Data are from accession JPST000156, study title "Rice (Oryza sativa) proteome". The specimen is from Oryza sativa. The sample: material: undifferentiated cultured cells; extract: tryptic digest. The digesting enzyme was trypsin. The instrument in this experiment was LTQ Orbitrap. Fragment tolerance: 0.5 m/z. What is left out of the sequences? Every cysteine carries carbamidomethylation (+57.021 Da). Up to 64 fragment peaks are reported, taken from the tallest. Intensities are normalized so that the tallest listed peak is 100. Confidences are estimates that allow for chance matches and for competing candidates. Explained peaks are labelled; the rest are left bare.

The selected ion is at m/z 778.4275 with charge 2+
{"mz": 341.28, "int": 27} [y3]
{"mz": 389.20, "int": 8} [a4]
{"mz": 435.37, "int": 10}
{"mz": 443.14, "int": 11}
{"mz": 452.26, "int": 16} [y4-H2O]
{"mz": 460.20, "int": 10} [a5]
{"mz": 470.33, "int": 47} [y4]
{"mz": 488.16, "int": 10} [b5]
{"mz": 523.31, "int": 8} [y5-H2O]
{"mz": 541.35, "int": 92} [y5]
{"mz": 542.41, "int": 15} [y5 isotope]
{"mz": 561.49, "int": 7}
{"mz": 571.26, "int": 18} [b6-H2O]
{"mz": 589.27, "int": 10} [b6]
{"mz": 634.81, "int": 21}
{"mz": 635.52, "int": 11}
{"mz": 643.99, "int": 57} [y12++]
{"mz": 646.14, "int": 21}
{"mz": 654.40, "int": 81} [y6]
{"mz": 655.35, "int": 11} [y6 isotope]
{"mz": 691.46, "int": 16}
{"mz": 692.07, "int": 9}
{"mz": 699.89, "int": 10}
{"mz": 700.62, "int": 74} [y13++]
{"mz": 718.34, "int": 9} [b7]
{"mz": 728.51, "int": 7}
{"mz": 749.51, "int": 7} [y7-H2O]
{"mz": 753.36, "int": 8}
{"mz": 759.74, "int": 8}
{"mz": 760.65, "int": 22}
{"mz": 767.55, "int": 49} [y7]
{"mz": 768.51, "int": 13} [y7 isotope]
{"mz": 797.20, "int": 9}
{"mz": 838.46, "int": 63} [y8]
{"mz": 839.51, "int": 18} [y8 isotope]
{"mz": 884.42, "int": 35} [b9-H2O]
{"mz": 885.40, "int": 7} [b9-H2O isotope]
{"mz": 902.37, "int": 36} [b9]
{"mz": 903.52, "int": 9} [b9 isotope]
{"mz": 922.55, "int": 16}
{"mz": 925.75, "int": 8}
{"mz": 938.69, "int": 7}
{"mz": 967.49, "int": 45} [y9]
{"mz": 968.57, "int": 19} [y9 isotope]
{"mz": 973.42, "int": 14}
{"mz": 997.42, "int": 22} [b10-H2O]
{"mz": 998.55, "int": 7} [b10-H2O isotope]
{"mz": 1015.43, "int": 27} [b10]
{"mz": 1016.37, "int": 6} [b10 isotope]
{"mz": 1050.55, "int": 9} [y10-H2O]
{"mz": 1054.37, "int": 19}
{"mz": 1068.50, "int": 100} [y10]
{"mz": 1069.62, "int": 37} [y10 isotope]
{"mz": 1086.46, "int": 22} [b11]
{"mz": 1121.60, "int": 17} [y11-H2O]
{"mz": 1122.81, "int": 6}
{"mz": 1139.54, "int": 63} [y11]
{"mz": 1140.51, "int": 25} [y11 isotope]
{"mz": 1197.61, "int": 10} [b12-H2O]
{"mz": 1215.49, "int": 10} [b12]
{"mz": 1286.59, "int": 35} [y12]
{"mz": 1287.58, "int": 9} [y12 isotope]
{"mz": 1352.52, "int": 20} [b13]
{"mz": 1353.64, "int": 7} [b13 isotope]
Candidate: GVLFATEALLAEHGK (confident)
Modified residues: none | Explained intensity: 84% | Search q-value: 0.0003 | Taxon: Oryza sativa | Precursor neutral mass: 1554.840 Da